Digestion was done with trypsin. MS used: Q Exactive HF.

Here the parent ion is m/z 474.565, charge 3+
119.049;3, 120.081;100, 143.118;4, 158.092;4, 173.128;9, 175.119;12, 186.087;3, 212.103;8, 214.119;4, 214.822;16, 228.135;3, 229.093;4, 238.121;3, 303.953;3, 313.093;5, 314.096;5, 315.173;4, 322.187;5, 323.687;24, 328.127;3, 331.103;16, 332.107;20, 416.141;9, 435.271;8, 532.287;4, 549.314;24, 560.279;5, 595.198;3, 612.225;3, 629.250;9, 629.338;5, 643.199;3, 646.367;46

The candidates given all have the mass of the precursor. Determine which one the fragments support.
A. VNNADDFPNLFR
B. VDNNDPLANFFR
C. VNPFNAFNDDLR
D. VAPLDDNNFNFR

A, sequence VNNADDFPNLFR. Matched fragment ions of the b and y series: 8 for A, 2 for B, 2 for C and 2 for D.

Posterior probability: 0.99
Assigned peaks: 120.081 (imm F), 158.092 (y1-NH3), 175.119 (y1), 186.087 (int. NA), 212.103 (int. PN), 214.119 (b2), 228.135 (int. NL), 229.093 (int. NN), 315.173 (y5-NH3++), 322.187 (y2), 323.687 (y5++), 416.141 (int. NADD), 435.271 (y3), 532.287 (y4-NH3), 549.314 (y4), 612.225 (b6-NH3), 629.250 (b6), 629.338 (y5-NH3), 646.367 (y5)